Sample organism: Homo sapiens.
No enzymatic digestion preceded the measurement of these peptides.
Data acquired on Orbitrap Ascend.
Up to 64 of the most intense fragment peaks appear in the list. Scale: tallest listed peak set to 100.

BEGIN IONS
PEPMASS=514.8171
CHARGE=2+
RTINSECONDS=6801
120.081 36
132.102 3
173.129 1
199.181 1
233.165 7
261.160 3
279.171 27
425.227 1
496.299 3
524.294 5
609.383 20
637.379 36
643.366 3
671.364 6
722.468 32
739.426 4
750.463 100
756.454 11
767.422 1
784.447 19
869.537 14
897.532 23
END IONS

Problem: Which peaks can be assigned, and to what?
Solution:
132.102	y1 +L
279.171	y2 +F
425.227	b4
524.294	b5 +V
637.379	b6 +L
750.463	b7 +L
897.532	b8 +F
261.160	y2-H2O
496.299	a5
609.383	a6
722.468	a7
869.537	a8
120.081	F immonium

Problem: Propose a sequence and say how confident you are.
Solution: GPRNVLLFL
Chance of being right: 99%